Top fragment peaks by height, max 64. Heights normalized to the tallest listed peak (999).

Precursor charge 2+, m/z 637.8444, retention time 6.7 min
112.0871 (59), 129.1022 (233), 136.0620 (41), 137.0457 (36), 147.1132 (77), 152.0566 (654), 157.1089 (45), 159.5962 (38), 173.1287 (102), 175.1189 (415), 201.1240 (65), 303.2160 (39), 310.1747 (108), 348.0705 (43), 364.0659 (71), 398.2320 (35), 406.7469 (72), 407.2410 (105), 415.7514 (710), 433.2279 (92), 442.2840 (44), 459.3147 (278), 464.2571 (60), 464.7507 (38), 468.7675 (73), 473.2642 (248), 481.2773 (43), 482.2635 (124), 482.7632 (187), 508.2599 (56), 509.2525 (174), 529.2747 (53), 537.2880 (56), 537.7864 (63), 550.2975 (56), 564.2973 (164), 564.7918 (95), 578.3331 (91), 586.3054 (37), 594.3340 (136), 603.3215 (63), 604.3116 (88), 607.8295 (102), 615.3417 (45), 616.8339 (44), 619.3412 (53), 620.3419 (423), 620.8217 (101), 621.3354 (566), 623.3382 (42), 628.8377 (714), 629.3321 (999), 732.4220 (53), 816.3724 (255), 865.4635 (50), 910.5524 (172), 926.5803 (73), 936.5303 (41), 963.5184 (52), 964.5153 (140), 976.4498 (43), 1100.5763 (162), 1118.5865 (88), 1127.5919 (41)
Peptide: SLEDQKDKRR
Match confidence: very high, 99%
Modifications: none; Monoisotopic mass: 1273.6739 Da; Share of listed intensity explained: 49%; Organism: Akkermansia muciniphila; Measured neutral mass: 1273.674 Da; Order not fixed by the main ion series: Q5-D7, K8-R9
Peak labels:
112.09 imm(R-NH3)
157.11 y1-H2O
173.13 a2
175.12 y1
201.12 b2
406.75 y6-H2O++
407.24 y6-NH3++
415.75 y6++
442.28 y3-NH3
459.31 y3
464.26 y7-H2O++
464.75 y7-NH3++
473.26 y7++
529.27 y8-NH3++
537.79 y8++
594.33 y9++
628.84 precursor-H2O++
629.33 precursor-NH3++
816.37 b7
1100.58 b9

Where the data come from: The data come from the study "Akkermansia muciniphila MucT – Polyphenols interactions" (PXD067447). Sample origin: Akkermansia muciniphila ATCC BAA-835. Conditions of this sample: strain: MucT (ATCC BAA-835); material: cells; medium: basal medium; treatment: vehicle control; time: 21 h. Digested with trypsin. The instrument was Orbitrap Exploris 480, and the fragmentation method was HCD.